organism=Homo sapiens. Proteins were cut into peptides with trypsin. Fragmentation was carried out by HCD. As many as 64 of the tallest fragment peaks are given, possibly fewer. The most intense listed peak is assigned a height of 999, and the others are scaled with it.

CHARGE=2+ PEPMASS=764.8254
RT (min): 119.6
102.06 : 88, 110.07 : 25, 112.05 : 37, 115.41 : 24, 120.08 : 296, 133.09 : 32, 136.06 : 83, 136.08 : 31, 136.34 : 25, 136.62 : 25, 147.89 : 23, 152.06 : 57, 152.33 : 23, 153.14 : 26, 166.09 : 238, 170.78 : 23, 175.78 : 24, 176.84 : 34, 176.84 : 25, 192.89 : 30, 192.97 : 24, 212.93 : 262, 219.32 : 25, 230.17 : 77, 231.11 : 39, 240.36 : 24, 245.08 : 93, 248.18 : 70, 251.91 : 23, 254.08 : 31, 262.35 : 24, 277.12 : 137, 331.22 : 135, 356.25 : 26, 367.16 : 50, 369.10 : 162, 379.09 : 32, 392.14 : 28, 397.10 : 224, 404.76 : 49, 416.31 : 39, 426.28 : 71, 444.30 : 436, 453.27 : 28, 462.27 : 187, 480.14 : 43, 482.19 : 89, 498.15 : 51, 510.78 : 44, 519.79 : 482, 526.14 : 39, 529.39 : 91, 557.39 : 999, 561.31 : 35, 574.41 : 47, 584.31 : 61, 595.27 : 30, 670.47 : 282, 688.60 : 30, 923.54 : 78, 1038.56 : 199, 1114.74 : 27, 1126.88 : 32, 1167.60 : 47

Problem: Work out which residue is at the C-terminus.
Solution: That is phenylalanine (F).

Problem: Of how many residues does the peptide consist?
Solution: Peptide length = 10 residues.

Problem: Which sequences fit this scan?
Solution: [+229.1629]-TLLLS[+79.9663]S[+79.9663]DDEF [99%]

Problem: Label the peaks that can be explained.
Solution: 166.09 = y1 +F; 331.22 = b1 +[+229.1629]-T; 444.30 = b2 +L; 557.39 = b3 +L; 670.47 = b4 +L; 277.12 = y2-H2O; 392.14 = y3-H2O; 416.31 = a2; 529.39 = a3; 245.08 = DE internal; 102.06 = Imm-E; 120.08 = Imm-F; 230.17 = tag ion

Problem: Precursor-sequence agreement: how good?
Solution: Computed m/z 764.8248, giving +0.8 ppm error.

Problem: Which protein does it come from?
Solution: Transmembrane protein 184B (TMEM184B, Q9Y519), residues 398 to 407.

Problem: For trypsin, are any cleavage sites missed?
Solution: Zero missed sites.